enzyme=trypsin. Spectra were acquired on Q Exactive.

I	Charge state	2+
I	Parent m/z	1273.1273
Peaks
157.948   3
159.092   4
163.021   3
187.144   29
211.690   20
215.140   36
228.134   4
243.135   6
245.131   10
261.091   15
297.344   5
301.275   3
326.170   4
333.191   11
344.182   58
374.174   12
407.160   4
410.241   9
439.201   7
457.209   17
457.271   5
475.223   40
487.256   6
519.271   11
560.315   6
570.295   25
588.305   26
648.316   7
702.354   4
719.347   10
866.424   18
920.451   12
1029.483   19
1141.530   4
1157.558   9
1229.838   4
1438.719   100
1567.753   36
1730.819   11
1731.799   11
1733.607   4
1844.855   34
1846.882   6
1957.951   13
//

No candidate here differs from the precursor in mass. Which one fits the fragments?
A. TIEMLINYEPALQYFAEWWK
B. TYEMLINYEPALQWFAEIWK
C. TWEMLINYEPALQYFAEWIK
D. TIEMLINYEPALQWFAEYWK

TIEMLINYEPALQYFAEWWK (A).

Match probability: 0.99
Assigned peaks: 159.09 = imm. W; 187.14 = a2; 215.14 = b2; 228.13 = int. IN; 243.14 = int. IE; 245.13 = int. ML; 261.09 = int. EM; 326.17 = b3-H2O; 333.19 = y2; 344.18 = b3; 374.17 = int. IEM; 410.24 = int. PALQ; 439.20 = int. QYF; 457.21 = b4-H2O; 475.22 = b4; 487.26 = int. IEML; 519.27 = y3; 560.32 = a5; 570.30 = b5-H2O; 588.31 = b5; 648.32 = y4; 719.35 = y5; 866.42 = y6; 1029.48 = y7; 1157.56 = y8; 1438.72 = y11; 1567.75 = y12; 1730.82 = y13; 1844.86 = y14; 1957.95 = y15